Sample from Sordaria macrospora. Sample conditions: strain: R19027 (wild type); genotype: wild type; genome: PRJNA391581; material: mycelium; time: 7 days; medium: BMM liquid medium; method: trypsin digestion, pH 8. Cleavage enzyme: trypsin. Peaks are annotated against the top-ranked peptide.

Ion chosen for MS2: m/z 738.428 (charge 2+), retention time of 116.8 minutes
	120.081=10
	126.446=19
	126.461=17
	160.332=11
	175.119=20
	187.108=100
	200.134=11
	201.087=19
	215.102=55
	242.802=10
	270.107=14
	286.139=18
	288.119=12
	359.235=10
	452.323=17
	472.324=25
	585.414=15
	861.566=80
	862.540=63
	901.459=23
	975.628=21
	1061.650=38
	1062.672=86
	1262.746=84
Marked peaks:
175.119 → y1
359.235 → y3
472.324 → y4
585.414 → y5
861.566 → y7
215.102 → b2
286.139 → b3
187.108 → a2
201.087 → internal AE
270.107 → internal AES-H2O
288.119 → internal AES
ID: DVAESLYLLLLAR
Confidence: firm, 99%
Runners-up: none
Modified residues: none
Share of listed intensity explained: 47%
Cleavages seen: 7 of 12
Precursor neutral mass: 1474.841 Da
Stretches of unproven order: D1-V2, E4-L6, Y7-L8, L11-A12